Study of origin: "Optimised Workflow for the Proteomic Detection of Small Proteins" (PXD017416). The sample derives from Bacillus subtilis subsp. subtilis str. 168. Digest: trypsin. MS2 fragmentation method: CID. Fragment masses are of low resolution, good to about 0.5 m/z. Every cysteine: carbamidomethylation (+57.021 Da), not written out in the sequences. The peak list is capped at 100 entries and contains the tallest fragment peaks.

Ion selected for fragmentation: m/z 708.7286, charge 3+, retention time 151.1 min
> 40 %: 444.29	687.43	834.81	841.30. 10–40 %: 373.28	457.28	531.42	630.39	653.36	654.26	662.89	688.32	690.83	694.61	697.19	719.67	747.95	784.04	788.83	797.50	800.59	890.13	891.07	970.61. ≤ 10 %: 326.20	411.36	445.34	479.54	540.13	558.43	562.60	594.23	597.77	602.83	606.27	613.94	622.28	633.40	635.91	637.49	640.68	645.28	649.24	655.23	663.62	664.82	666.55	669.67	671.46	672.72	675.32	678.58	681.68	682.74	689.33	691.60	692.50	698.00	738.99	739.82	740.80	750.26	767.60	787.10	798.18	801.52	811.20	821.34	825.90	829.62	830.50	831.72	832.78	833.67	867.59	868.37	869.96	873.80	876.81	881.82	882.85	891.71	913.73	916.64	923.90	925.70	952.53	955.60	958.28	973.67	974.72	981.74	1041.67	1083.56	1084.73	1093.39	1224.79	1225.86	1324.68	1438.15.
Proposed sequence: [Carbamyl]-ATQITLNNALQLIGVSAPEK, probability 80% / other, probability 20%
Observed mass: 2123.164 Da
What each peak is: 373.28 -> y_3 +PEK, 444.29 -> y_4 +A, 531.42 -> y_5 +S, 630.39 -> y_6 +V, 687.43 -> y_7 +G, 800.59 -> y_8 +I, 913.73 -> y_9 +L, 1041.67 -> y_10 +Q, 784.04 -> y_15²⁺, 834.81 -> y_16²⁺ +T, 891.07 -> y_17²⁺ +I, 457.28 -> b_4, 558.43 -> b_5 +T, 671.46 -> b_6 +L, 970.61 -> b_9 +NNA, 1083.56 -> b_10 +L, 606.27 -> b_11²⁺ +Q, 1324.68 -> b_12 +L, 662.89 -> b_12²⁺, 719.67 -> b_13²⁺ +I, 747.95 -> b_14²⁺ +G, 797.50 -> b_15²⁺ +V, 841.30 -> b_16²⁺ +S, 326.20 -> b_3-H2O, 653.36 -> b_6-H2O, 952.53 -> b_9-H2O, 445.34 -> y_4 iso1, 688.32 -> y_7 iso1, 801.52 -> y_8 iso1